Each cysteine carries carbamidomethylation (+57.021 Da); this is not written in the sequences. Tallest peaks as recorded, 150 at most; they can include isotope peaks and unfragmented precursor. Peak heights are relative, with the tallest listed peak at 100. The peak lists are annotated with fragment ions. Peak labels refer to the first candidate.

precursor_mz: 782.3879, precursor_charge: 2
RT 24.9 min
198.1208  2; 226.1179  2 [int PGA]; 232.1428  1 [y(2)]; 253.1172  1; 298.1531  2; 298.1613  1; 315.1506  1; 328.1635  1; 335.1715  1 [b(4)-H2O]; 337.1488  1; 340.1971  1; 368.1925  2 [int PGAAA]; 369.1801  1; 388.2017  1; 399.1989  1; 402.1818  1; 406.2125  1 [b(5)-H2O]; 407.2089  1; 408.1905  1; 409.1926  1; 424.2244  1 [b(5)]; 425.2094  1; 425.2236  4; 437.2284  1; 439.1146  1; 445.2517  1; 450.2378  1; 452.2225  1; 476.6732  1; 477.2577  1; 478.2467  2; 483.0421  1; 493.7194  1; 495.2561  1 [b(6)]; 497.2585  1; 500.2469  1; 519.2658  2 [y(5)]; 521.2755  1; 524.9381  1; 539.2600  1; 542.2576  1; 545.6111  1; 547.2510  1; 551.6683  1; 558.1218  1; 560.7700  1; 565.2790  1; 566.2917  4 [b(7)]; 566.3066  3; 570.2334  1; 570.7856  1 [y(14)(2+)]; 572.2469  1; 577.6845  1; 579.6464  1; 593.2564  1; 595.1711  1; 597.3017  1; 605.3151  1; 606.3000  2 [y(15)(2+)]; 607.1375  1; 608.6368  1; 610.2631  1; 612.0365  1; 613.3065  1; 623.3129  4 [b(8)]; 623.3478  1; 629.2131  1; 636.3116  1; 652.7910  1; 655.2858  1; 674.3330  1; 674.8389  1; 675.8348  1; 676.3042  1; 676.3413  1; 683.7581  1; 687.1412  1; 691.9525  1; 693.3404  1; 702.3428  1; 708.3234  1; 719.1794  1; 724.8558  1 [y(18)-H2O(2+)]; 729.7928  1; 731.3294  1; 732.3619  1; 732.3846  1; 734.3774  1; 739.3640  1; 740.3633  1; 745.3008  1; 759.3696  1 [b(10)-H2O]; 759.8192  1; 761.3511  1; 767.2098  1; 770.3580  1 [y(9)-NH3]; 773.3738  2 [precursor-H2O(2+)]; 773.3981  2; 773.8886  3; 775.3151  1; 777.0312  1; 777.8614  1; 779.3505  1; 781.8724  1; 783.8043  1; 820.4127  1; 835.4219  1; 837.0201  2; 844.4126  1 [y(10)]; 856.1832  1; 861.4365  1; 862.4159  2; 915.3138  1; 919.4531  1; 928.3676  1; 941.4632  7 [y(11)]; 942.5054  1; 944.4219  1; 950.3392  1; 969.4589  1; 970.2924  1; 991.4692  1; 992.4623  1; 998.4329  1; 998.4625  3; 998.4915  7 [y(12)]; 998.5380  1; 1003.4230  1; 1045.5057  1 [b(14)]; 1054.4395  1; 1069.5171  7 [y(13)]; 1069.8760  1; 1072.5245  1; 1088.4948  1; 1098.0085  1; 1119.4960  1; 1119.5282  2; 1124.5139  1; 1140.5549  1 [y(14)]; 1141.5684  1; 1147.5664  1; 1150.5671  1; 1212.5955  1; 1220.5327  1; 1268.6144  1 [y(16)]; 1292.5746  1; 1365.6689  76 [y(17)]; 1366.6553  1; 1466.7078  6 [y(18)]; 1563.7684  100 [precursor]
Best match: PTPGAAAGPGGPGGMGVGR
Estimated probability: 0.99
Mods: none; Chemical formula: C65H106N22O21S; Monoisotopic mass: 1562.7624 Da; Explained intensity: 65%; Cleavages seen: 11 of 18; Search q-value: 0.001; Source protein: TonB-dependent outer membrane receptor (CCNA_02106, A0A0H3C874); Order taken from the database: G10-G14, M15-V17, G18-R19

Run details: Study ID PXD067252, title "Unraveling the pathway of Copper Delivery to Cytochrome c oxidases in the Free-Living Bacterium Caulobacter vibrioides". Material from Caulobacter vibrioides NA1000 was analysed. Recorded for this sample: strain: NA1000; material: whole cells. The protease here was trypsin. Mass spectrometer: timsTOF Pro.